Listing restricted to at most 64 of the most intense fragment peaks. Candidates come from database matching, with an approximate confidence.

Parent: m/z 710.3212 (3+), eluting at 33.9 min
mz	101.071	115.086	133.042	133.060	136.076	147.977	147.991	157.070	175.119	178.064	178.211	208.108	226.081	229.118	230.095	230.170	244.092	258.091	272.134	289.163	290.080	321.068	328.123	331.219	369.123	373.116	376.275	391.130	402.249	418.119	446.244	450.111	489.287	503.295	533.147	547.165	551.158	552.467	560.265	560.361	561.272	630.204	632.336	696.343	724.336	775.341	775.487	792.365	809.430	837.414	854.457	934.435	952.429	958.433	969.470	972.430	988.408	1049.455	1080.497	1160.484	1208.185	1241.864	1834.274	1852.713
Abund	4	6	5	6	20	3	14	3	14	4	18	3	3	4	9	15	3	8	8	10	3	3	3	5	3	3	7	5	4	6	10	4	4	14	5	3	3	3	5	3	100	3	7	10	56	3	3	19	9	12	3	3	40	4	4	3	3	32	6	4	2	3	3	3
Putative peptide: [TMT6plex]-TDDYLDQPC[Carbamidomethyl]C[Carbamidomethyl]ETINR (0.99)
Mass error: +0.6 ppm
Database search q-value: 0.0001
Source protein: Rab GDP dissociation inhibitor beta (Gdi2, Q61598)
Protein positions: 194-208
Taxon: Mus musculus
Precursor neutral mass: 2127.942 Da
Fragment matches: immonium Q = 101.07, immonium C(cam) = 133.04, immonium Y = 136.08, y1 = 175.12, int LD = 229.12, int PC[Carbamidomethyl]-28 = 230.10, tag ion = 230.17, int DQ = 244.09, int PC[Carbamidomethyl] = 258.09, y2-17 = 272.13, y2 = 289.16, int C[Carbamidomethyl]E = 290.08, int C[Carbamidomethyl]C[Carbamidomethyl] = 321.07, b1 = 331.22, int C[Carbamidomethyl]ET-18 = 373.12, int C[Carbamidomethyl]ET = 391.13, y3 = 402.25, int PC[Carbamidomethyl]C[Carbamidomethyl] = 418.12, b2 = 446.24, int C[Carbamidomethyl]C[Carbamidomethyl]E = 450.11, y4 = 503.30, int PC[Carbamidomethyl]C[Carbamidomethyl]E = 547.17, int C[Carbamidomethyl]C[Carbamidomethyl]ET = 551.16, b3 = 561.27, y5 = 632.34, a4 = 696.34, b4 = 724.34, y6-17 = 775.34, y6 = 792.37, a5 = 809.43, b5 = 837.41, b6-18 = 934.44, b6 = 952.43, y8 = 1049.46, b7 = 1080.50, y9-17 = 1160.48

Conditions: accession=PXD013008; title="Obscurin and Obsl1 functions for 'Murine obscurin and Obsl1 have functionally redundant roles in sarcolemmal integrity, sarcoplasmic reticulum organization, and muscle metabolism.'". Organism: Mus musculus. Conditions of this sample: run type: fraction series; material: tibialis anterior muscle. The proteins had been digested by trypsin. Mass spectrometer LTQ Orbitrap Elite, fragmentation HCD.